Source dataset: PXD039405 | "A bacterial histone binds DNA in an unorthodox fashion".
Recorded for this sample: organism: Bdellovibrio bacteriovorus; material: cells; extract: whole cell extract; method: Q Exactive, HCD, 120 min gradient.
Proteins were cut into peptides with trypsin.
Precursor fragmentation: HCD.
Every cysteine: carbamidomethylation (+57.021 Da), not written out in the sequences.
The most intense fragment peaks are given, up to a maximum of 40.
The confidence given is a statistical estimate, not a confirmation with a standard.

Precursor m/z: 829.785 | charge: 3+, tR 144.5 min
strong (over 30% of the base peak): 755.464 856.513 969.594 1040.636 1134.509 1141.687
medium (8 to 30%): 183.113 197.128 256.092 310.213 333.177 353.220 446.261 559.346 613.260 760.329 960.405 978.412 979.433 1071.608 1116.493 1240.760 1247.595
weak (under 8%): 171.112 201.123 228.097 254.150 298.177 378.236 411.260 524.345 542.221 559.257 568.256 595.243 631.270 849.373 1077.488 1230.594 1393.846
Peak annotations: {"internal-GI": 171.112, "internal-VT-H2O": 183.113, "internal-PV": 197.128, "internal-VT": 201.123, "b3-H2O": 256.092, "internal-TPV": 298.177, "internal-PVL": 310.213, "y3": 333.177, "y7++": 378.236, "internal-ITPV": 411.260, "y4": 446.261, "b6-H2O": 542.221, "y5": 559.346, "b7-H2O": 613.260, "b7": 631.270, "y7": 755.464, "b8-H2O": 760.329, "b9": 849.373, "y8": 856.513, "b10-H2O": 960.405, "y9": 969.594, "b10": 978.412, "y10": 1040.636, "b11": 1077.488, "b12-H2O": 1116.493, "b12": 1134.509, "y11": 1141.687, "y12": 1240.760, "b13": 1247.595, "y14-NH3": 1393.846}
Assignment: DGTQGTAFAEVGIVTAITPVLLGEK (0.99)
Molecular formula: C111H183N27O37 | Theoretical neutral mass: 2486.3268 Da | Intensity explained: 90% | Bonds covered: 14 of 24 | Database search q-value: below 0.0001 | Observed mass: 2486.333 Da | Order not fixed by the main ion series: D1-A7, F8-A9, P19-V20, G23-K25